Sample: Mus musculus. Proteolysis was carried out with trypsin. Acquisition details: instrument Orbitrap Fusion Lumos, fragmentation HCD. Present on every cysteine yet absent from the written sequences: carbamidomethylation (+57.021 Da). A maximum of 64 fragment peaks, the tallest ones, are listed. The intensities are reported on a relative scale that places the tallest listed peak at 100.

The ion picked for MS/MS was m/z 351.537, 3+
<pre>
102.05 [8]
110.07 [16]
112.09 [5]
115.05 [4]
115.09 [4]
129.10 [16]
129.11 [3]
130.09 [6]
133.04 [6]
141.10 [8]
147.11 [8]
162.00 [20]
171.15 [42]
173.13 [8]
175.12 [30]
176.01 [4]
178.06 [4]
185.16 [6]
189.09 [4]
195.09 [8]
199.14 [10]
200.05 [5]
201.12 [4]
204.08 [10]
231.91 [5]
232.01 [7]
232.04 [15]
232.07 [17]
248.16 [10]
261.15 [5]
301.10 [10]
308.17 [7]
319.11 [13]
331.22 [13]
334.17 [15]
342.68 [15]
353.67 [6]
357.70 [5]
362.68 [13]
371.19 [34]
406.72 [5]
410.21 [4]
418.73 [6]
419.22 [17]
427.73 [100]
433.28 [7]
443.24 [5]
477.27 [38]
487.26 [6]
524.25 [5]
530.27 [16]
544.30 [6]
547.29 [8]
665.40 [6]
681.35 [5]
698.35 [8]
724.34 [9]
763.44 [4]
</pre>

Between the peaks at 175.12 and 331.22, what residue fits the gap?
A residue mass of 156.10, that of arginine (R), matches the observed gap of 156.10.

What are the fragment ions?
175.12,y(1) +R
331.22,y(2) +R
547.29,y(4) +SE
342.68,y(5)²⁺ +H
371.19,y(6)²⁺ +G
427.73,y(7)²⁺ +L
477.27,y(8)²⁺ +V
199.14,b(2) +VV
530.27,y(4)-NH3
334.17,y(5)-NH3²⁺
724.34,y(6)-NH3
362.68,y(6)-NH3²⁺
418.73,y(7)-H2O²⁺
419.22,y(7)-NH3²⁺
171.15,a(2)
195.09,GH internal
308.17,LGH internal
102.05,imm. E
110.07,imm. H
112.09,imm. R-NH3

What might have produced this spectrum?
VVLGHSERR
Reliability: almost certain, 99%
Other candidates: none

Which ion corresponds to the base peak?
The m/z 427.73 peak is y(7)²⁺, meaning the last 7 residues (LGHSERR), charge 2+.

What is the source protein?
Triosephosphate isomerase (Tpi1, P17751), residues 92 to 100.